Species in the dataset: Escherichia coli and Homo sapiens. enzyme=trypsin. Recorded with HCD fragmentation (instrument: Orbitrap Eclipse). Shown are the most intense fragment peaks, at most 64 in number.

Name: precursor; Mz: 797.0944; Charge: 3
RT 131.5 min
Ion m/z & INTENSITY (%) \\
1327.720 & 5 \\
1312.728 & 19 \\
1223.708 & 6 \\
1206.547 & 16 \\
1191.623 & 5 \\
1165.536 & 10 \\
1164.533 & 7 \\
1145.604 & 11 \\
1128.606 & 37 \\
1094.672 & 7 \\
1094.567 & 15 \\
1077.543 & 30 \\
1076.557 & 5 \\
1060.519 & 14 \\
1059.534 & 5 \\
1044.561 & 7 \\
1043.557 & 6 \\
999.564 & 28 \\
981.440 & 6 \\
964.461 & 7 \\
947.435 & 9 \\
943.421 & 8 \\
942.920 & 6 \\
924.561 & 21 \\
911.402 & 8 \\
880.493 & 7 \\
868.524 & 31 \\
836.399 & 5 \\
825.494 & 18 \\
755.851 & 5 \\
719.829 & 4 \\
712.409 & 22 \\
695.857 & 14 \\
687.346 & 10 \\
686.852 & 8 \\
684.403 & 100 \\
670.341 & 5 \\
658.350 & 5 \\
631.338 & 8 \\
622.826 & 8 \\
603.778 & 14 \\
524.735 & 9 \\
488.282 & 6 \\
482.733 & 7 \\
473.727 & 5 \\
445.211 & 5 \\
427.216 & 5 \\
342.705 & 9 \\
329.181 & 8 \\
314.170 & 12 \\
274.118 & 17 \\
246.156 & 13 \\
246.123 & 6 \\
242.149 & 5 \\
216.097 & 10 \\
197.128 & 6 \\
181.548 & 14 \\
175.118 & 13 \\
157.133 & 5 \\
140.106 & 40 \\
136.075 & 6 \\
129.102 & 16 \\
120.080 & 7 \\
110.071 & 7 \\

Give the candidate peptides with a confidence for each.
1. QALHSGQNQLK[Propionyl]EMAIPVLEAR | 90%

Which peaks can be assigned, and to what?
110.071,imm. H
175.118,y1
197.128,internal PV
242.149,internal QL
246.156,y2
314.170,internal K[Propionyl]E
342.705,y6^2
445.211,internal K[Propionyl]EM
473.727,b9-H2O^2
482.733,b9^2
488.282,y4
622.826,b11-NH3^2
631.338,b11^2
684.403,y6
686.852,b12-H2O^2
687.346,b12-NH3^2
695.857,b12^2
836.399,b8
868.524,y8
947.435,b9-NH3
964.461,b9
999.564,y9
1059.534,b10-H2O
1060.519,b10-NH3
1077.543,b10
1128.606,y10
1312.728,y11

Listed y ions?
y1, y2, y4, y6, y8, y9, y10 and y11.

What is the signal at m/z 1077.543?
The annotation at m/z 1077.543 is b10, which stands for the first 10 residues (QALHSGQNQL), charge 1+.

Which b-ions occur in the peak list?
b8, b9, b10, b11 and b12.